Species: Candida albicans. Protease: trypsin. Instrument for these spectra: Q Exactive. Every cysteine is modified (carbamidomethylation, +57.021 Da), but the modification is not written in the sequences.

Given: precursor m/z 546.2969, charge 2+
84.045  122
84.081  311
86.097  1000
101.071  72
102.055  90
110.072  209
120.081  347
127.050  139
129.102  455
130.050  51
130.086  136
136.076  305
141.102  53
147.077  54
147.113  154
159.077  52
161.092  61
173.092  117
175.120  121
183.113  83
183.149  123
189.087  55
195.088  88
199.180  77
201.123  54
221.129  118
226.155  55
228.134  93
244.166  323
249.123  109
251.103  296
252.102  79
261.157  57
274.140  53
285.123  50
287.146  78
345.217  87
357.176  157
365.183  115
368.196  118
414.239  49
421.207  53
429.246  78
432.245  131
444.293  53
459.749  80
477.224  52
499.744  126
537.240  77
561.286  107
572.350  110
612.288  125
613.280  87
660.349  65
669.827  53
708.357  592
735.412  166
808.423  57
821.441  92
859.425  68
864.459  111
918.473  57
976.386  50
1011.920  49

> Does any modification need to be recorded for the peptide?
None.

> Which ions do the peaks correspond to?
{"84.045": "Imm-E-H2O", "86.097": "Imm-L/I", "101.071": "Imm-Q", "102.055": "Imm-E", "136.076": "Imm-Y", "175.120": "y1", "228.134": "b2", "357.176": "b3", "444.293": "y4", "572.350": "y5", "735.412": "y6", "864.459": "y7"}

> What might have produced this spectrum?
LNEYQVIGR
Conf.: 99%
Close rivals: none found

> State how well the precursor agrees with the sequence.
The computed m/z is 546.2958; the error is therefore +2.0 ppm.